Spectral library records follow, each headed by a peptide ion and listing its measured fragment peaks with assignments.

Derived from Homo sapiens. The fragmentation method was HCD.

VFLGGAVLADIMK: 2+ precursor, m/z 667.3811
120.081 | 1.00 [immonium F]
219.149 | 0.72 [a(2)]
247.144 | 0.31 [b(2)]
129.102 | 0.16 [y(1)-H2O]
147.113 | 0.15 [y(1)]
974.535 | 0.14 [y(10)]
233.165 | 0.12 [int FL-CO]
285.156 | 0.12 [int GGAV]
398.240 | 0.11
300.156 | 0.11 [int LAD]
577.302 | 0.10 [y(5)]
110.072 | 0.09
278.154 | 0.09 [y(2)]
228.134 | 0.08 [int LGG]
690.387 | 0.08 [y(6)]
506.264 | 0.08 [y(4)]
157.134 | 0.08 [int LA-CO]
370.246 | 0.08
185.129 | 0.07 [int LA]
299.172 | 0.07 [int LGGA]
391.238 | 0.06 [y(3)]
697.389 | 0.06
584.304 | 0.06
136.076 | 0.06
130.087 | 0.06 [y(1)-NH3]
789.456 | 0.06 [y(7)]
294.109 | 0.06
257.161 | 0.05
1087.619 | 0.05 [y(11)]
186.087 | 0.05 [int GGA]
201.124 | 0.04
353.219 | 0.04
115.087 | 0.04
261.160 | 0.04 [int FL]
389.182 | 0.04
213.160 | 0.04 [int VL]
218.150 | 0.03
171.113 | 0.03 [int LG]
271.176 | 0.03
260.198 | 0.03
Match probability: 0.99